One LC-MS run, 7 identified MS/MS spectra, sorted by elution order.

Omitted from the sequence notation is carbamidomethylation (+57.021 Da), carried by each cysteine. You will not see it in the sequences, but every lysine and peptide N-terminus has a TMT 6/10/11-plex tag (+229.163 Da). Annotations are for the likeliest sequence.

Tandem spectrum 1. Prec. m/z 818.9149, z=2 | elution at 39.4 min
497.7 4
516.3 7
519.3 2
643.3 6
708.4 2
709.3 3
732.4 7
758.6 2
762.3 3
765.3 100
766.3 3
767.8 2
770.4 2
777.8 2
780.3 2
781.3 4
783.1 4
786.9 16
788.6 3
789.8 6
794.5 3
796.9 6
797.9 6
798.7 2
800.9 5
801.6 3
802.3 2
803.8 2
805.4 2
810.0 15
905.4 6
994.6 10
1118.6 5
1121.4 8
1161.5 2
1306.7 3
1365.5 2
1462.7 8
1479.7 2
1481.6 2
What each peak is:
516.3 → y4
732.4 → y6
1118.6 → y10
1306.7 → y12
519.3 → b3
905.4 → b7
1121.4 → b9
1462.7 → b12
810.0 → p-H2O++
Top candidate: TTSPSSDTDLLDR - probable
Theoretical neutral mass: 1635.8154 Da | Mass error: -0.1 ppm | Explained intensity: 23% | Cleavages seen: 5 of 12

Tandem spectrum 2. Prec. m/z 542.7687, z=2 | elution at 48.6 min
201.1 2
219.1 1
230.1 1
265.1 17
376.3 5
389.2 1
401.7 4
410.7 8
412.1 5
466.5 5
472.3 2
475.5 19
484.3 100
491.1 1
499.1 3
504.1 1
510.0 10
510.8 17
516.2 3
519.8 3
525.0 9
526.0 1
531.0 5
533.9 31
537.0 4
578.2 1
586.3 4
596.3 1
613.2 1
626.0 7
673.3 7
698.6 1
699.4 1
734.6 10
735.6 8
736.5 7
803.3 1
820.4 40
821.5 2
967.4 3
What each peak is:
265.1 → y2
412.1 → y3
499.1 → y4
472.3 → b2
586.3 → b3
673.3 → b4
820.4 → b5
967.4 → b6
803.3 → b5-NH3
533.9 → p-H2O++
821.5 → b5 iso1
Top candidate: NQNSFM[Oxidation]V - confident
Theoretical neutral mass: 1083.5222 Da | Mass error: +0.6 ppm | Explained intensity: 33% | Cleavages seen: 5 of 6

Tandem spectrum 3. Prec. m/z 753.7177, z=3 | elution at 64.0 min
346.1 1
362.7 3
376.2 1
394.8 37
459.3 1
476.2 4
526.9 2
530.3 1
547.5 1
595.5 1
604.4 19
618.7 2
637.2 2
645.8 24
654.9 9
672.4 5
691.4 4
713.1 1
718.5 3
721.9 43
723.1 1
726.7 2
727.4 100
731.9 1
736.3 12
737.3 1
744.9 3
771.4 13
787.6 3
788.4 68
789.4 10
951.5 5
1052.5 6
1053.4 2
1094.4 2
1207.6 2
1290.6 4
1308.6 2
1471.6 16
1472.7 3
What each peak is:
376.2 → y1
691.4 → y4
788.4 → y5
394.8 → y5++
951.5 → y6
476.2 → y6++
1052.5 → y7
1094.4 → b8
1207.6 → b9
604.4 → b9++
1308.6 → b10
654.9 → b10++
1471.6 → b11
736.3 → b11++
771.4 → y5-NH3
1290.6 → b10-H2O
645.8 → b10-H2O++
727.4 → b11-H2O++
789.4 → y5 iso1
1053.4 → y7 iso1
1472.7 → b11 iso1
Top candidate: GQESEYGNITYPPAM[Oxidation]K - probable
Theoretical neutral mass: 2258.1295 Da | Mass error: +0.8 ppm | Explained intensity: 81% | Cleavages seen: 6 of 15

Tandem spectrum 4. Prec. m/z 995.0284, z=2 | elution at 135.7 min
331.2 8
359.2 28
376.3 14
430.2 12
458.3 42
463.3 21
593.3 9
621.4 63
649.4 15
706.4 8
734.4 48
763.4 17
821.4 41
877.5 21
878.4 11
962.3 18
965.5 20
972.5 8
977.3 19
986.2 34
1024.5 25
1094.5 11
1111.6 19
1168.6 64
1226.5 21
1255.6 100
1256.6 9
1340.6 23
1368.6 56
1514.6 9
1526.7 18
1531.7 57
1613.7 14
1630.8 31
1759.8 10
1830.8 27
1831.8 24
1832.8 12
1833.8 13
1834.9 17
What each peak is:
376.3 → y1
463.3 → y2
649.4 → y3
763.4 → y4
877.5 → y5
1024.5 → y6
1111.6 → y7
1168.6 → y8
1255.6 → y9
1368.6 → y10
1531.7 → y11
1630.8 → y12
359.2 → b1
458.3 → b2
621.4 → b3
734.4 → b4
821.4 → b5
965.5 → b7
1226.5 → b9
1340.6 → b10
1526.7 → b11
1613.7 → b12
1514.6 → y11-NH3
331.2 → a1
430.2 → a2
593.3 → a3
706.4 → a4
1094.5 → b8-H2O or y7-NH3
986.2 → p-H2O++
1256.6 → y9 iso1
Top candidate: EVYLSGSFNNWSK - confident
Theoretical neutral mass: 1988.0409 Da | Mass error: +0.7 ppm | Explained intensity: 84% | Cleavages seen: 12 of 12

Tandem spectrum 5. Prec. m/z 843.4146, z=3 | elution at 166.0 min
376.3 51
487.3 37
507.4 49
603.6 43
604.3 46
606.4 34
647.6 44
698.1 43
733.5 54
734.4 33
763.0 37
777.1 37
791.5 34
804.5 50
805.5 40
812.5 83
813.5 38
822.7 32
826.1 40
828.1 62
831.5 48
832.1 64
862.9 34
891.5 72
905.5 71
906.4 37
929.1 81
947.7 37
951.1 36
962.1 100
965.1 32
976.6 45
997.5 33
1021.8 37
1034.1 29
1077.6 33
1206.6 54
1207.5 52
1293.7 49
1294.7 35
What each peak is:
487.3 → y5
804.5 → y8
905.5 → y9
976.6 → y10
733.5 → b5
777.1 → b11++
812.5 → b12++
862.9 → b13++
891.5 → b14++
965.1 → b15++
1021.8 → b16++
734.4 → b5 iso1
906.4 → y9 iso1
Top candidate: YGALVFMDECHATGFLGPTGR - probable
Theoretical neutral mass: 2527.2191 Da | Mass error: +1.1 ppm | Explained intensity: 33% | Cleavages seen: 7 of 20

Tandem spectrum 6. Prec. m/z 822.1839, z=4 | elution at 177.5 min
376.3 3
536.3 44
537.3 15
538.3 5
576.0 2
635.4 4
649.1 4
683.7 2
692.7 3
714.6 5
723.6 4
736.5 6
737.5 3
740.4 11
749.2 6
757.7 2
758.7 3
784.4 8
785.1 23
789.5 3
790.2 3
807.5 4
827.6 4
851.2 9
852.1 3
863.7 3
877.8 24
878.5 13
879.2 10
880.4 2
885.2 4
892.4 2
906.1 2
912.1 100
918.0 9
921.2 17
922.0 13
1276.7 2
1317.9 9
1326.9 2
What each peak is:
376.3 → y1
536.3 → y2
635.4 → y3
736.5 → y4
807.5 → y5
723.6 → y11++
649.1 → b9++
749.2 → b11++
784.4 → b12++
877.8 → b13++
921.2 → b14++
789.5 → y5-H2O
851.2 → y13-H2O++
912.1 → b14-H2O++
537.3 → y2 iso1
737.5 → y4 iso1
Top candidate: LQGHQDQIFSLAWSPDGQQLATVCK - probable
Theoretical neutral mass: 3284.7018 Da | Mass error: +1.4 ppm | Explained intensity: 65% | Cleavages seen: 10 of 24

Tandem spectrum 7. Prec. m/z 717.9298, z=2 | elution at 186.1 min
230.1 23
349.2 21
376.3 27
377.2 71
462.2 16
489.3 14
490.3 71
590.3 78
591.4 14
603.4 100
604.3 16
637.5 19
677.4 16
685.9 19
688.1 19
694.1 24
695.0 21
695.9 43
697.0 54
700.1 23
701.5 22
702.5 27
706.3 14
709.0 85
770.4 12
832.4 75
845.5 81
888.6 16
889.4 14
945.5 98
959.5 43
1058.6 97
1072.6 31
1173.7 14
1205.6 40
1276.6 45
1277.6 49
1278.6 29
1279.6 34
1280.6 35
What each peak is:
590.3 → y5
832.4 → y7
945.5 → y8
1058.6 → y9
377.2 → b1
490.3 → b2
603.4 → b3
845.5 → b5
959.5 → b6
1072.6 → b7
1173.7 → b8
349.2 → a1
462.2 → a2
709.0 → p-H2O++
591.4 → y5 iso1
604.3 → b3 iso1
Top candidate: FILLENLTSR - confident
Theoretical neutral mass: 1433.8445 Da | Mass error: +0.4 ppm | Explained intensity: 59% | Cleavages seen: 7 of 9

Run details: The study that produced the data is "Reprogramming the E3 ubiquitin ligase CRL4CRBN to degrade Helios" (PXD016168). The biological material was derived from Homo sapiens. Digestion of the proteins employed trypsin. Fragmentation: CID; instrument: Orbitrap Fusion Lumos. Fragment tolerance: 0.5 m/z.